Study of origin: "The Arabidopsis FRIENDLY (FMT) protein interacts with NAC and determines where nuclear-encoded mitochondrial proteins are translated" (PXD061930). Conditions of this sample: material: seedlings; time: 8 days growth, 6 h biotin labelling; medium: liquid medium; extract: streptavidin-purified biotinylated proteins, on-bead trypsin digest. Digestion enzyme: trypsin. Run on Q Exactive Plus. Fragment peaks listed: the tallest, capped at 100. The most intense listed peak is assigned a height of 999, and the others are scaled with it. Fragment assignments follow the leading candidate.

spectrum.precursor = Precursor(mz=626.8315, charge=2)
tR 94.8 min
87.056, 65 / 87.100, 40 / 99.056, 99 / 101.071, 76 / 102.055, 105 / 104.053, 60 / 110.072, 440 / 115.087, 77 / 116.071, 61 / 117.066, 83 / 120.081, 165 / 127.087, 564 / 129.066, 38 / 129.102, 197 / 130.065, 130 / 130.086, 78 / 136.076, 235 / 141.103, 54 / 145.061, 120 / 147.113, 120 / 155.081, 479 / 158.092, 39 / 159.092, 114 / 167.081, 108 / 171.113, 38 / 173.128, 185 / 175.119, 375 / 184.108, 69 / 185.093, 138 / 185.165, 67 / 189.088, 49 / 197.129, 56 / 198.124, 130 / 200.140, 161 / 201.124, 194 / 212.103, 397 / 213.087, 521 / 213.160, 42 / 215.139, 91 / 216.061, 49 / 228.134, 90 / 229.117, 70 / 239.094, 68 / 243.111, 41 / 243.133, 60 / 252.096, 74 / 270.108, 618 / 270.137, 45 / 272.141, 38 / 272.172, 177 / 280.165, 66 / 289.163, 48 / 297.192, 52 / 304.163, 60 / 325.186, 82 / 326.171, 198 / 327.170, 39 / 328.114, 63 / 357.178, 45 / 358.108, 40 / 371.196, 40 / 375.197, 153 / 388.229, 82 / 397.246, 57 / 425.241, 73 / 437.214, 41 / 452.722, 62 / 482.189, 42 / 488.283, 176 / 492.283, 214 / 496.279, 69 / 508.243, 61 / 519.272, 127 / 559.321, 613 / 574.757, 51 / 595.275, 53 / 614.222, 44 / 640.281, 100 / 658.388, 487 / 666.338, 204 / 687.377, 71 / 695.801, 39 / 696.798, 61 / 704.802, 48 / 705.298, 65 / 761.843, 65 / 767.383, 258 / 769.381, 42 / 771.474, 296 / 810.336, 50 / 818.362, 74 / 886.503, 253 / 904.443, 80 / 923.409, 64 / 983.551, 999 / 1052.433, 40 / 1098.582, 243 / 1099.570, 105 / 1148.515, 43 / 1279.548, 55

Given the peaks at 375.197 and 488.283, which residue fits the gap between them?
The difference is 113.086, which corresponds to leucine or isoleucine (L/I), residue mass 113.084.

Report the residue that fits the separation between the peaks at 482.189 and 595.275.
The gap equals 113.086 and corresponds to leucine or isoleucine (L/I), which has a residue mass of 113.084.

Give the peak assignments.
y1 +R 175.119
y2 +E 304.163
y3 +A 375.197
y4 +I 488.283
y5 +A 559.321
y6 +V 658.388
y7 +L 771.474
y8 +D 886.503
y9 +P 983.551
y9^2 492.283
y10 +D 1098.582
b2 +GP 155.081
b3 +D 270.108
b5 +PD 482.189
b6 +L 595.275
y1-NH3 158.092
b3-H2O 252.096
a2 127.087
internal VA 171.113
internal PD-CO 185.093
internal LV-CO 185.165
internal DL-CO 201.124
internal PD 213.087
internal LV 213.160
internal DL 229.117
internal PDL 326.171
internal DPD 328.114
internal PDLV 425.241
internal PDLVA 496.279
Imm-E 102.055

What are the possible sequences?
GPDPDLVAIAER [almost certain, 99%]
Looks chimeric with: GSPNIEMDEHTFMVNR (3+, m/z 626.28): b2 145.061, y2 289.163, y3 388.229, y4 519.272, y5 666.338, y6 767.383, y7 904.443, y9 1148.515